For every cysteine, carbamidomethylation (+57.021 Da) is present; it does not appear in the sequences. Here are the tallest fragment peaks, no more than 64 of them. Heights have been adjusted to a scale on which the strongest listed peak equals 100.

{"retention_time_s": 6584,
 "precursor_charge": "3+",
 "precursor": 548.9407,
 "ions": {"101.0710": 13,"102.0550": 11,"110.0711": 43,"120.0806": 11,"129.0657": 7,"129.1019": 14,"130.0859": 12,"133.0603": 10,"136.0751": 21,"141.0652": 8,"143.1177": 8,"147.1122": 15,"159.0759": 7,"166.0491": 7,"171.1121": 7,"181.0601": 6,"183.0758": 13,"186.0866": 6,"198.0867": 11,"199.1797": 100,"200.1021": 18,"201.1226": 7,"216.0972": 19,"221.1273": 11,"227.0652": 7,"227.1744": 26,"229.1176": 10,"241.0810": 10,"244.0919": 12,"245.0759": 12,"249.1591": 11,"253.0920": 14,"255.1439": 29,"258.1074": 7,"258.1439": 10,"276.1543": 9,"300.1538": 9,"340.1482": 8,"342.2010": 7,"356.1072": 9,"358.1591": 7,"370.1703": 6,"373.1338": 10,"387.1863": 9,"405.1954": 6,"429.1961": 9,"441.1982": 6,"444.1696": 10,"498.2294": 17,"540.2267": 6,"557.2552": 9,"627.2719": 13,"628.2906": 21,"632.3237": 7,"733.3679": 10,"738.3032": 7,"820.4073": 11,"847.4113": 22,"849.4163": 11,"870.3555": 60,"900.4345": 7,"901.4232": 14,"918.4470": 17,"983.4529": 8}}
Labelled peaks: 147.1122 y1, 276.1543 y2, 405.1954 y3, 632.3237 y5, 733.3679 y6, 847.4113 y7, 918.4470 y8, 200.1021 b2, 444.1696 b4, 557.2552 b5, 628.2906 b6, 129.1019 y1-H2O, 130.0859 y1-NH3, 258.1439 y2-H2O, 387.1863 y3-H2O, 900.4345 y8-H2O, 901.4232 y8-NH3, 183.0758 b2-NH3, 540.2267 b5-NH3, 300.1538 int. DLA, 340.1482 int. EDL-H2O, 358.1591 int. EDL, 373.1338 int. QED, 429.1961 int. EDLA, 101.0710 immonium Q, 102.0550 immonium E
Peptide candidates: {"AQEDLAVANTNLEEK": 0.99}
Formula: C68H113N19O28
Theoretical neutral mass: 1643.8002 Da
Intensity explained: 34%
Backbone bonds with an ion: 11 of 14
Observed mass: 1643.800 Da
Another precursor seems to contribute: LIDQEGADHV, charge 2, m/z 548.77; its peaks: 227.1744 b2, 255.1439 y2, 342.2010 b3, 370.1703 y3, 498.2294 y5, 627.2719 y6, 870.3555 y8

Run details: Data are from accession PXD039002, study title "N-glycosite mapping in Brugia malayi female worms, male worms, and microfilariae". The sample was obtained from Brugia malayi. Experimental condition: material: whole worms; time: adult male; treatment: PNGase F deglycosylation in 18O water; extract: total tryptic peptides (no enrichment). Protein cleavage by trypsin. The data come from Q Exactive.